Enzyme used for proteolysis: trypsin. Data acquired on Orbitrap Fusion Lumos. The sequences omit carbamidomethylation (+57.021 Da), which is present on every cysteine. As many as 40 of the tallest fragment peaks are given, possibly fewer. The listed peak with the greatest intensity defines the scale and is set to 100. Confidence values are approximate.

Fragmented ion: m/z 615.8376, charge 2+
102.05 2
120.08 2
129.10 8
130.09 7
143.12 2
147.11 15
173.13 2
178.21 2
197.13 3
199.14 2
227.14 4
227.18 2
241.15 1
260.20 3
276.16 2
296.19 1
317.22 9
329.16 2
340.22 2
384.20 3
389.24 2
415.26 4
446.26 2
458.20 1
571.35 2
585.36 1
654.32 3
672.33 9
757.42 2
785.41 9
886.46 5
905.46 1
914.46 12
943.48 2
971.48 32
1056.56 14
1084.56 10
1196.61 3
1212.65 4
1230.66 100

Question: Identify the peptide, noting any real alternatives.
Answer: KEEERLEGLK (firm, 98%)

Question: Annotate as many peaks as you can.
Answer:
147.11  y1
260.20  y2
317.22  y3
446.26  y4
672.33  b5
785.41  b6
914.46  b7
971.48  b8
1084.56  b9
129.10  y1-H2O
130.09  y1-NH3
654.32  b5-H2O
384.20  b6-H2O++
757.42  a6
886.46  a7
943.48  a8
1056.56  a9
1230.66  p
102.05  immonium E